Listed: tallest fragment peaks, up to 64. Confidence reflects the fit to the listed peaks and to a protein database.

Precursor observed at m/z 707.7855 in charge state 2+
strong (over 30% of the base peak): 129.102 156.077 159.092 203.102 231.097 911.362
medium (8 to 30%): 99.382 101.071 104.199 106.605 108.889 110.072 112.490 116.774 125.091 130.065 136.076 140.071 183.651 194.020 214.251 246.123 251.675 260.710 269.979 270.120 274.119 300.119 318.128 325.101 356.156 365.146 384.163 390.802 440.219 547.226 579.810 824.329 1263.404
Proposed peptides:
1. TESWSNYYNNH - 0.99
PTMs: none
Formula: C62H79N17O22
Monoisotopic mass: 1413.5586 Da
Matched intensity: 61%
Bonds covered: 8 of 10
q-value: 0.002
Observed mass: 1413.556 Da
Order not shown by the fragments: T1-E2, N6-Y7
Interpreted peaks: 156.08 is y1; 270.12 is y2; 384.16 is y3; 547.23 is y4; 824.33 is y6; 911.36 is y7; 231.10 is b2; 318.13 is b3; 300.12 is b3-H2O; 203.10 is a2; 246.12 is internal SW-CO; 274.12 is internal SW; 365.15 is internal SNY; 110.07 is imm. H; 136.08 is imm. Y; 159.09 is imm. W

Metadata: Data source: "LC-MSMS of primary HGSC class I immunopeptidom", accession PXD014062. The origin of the sample is Homo sapiens. Sample details: material: ovarian tumor tissue; clinical group: high-grade serous ovarian carcinoma; extract: MHC class I immunoprecipitated peptides (W6/32). No protease step here; the peptides were measured undigested. The measurements were made on Q Exactive HF.